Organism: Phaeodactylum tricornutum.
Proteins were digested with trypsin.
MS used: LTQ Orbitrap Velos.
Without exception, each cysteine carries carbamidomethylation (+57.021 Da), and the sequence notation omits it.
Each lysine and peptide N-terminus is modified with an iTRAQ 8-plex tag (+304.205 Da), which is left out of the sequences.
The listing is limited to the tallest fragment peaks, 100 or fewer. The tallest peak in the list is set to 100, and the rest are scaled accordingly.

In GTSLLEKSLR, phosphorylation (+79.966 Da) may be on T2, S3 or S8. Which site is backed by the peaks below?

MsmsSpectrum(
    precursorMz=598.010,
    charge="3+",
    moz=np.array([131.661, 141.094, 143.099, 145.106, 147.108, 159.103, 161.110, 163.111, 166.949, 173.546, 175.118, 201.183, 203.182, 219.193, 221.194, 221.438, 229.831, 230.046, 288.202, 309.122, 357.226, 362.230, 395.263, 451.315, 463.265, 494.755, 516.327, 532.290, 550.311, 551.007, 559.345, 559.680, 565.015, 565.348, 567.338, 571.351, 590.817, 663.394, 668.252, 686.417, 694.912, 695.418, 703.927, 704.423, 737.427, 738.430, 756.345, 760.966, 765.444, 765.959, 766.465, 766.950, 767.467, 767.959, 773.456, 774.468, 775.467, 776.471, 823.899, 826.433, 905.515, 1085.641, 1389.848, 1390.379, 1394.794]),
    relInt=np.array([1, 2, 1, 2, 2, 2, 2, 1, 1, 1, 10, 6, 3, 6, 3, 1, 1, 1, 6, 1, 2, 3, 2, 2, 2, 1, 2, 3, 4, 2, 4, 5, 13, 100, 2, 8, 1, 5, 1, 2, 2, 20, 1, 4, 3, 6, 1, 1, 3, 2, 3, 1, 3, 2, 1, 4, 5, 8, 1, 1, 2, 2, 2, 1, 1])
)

The modification lies on S8, hence GTSLLEKS[+79.9663]LR. With the modification on S8 there is a fit to b3 at 550.311, b4 at 663.394 and b5 at 776.471; with it on S3 there is not. The evidence from b3 at 550.311, b4 at 663.394 and b5 at 776.471 fits S8 and not T2.

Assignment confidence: 99%
Explained peaks: 175.118 is y1, 288.202 is y2, 362.230 is b1, 550.311 is b3, 663.394 is b4, 776.471 is b5, 905.515 is b6, 357.226 is y3-H3PO4, 395.263 is y4-H3PO4 2+, 516.327 is y6-H3PO4 2+, 703.927 is b8-H3PO4 2+, 565.348 is precursor-H3PO4 3+